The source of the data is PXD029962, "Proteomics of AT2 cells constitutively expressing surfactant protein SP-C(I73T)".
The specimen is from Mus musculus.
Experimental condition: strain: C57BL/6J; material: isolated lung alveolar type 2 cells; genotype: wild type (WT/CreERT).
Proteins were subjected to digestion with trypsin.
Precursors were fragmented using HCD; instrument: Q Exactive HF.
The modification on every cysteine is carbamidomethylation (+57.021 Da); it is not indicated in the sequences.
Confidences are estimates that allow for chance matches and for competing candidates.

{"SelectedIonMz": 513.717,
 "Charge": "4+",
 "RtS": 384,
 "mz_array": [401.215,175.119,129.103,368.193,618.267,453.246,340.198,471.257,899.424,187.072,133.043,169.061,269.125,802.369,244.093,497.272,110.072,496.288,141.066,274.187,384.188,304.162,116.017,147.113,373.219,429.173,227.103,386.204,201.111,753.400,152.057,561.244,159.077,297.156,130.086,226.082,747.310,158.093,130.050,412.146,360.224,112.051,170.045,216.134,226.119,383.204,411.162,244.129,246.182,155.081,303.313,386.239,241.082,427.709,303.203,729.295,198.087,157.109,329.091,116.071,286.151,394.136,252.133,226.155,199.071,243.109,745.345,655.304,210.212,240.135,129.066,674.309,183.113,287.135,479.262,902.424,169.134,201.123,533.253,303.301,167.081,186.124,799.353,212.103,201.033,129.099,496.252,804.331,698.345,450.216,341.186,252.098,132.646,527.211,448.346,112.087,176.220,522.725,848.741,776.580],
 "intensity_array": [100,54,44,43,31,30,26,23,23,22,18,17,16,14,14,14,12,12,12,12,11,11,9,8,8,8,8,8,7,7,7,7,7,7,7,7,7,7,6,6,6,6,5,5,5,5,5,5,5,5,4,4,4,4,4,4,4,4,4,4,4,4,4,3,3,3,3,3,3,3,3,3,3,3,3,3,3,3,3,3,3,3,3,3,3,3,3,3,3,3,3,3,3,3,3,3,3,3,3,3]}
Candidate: EGGEGCSKKENEEGCPER
Reliability: 90%
PTMs: only the fixed ones
Cleavages seen: 8 of 17
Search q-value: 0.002
Species: Mus musculus
Neutral mass: 2050.839 Da
Fragment annotation:
175.119 → y1
304.162 → y2
401.215 → y3
201.111 → y3²⁺
561.244 → y4
618.267 → y5
747.310 → y6
187.072 → b2
244.093 → b3
157.109 → y1-H2O
158.093 → y1-NH3
286.151 → y2-H2O
287.135 → y2-NH3
383.204 → y3-H2O
384.188 → y3-NH3
729.295 → y6-H2O
169.061 → b2-H2O
226.082 → b3-H2O
412.146 → b5-H2O
522.725 → b10-H2O²⁺
159.077 → a2
386.239 → KKE internal
112.087 → imm R-NH3
133.043 → imm C(cam)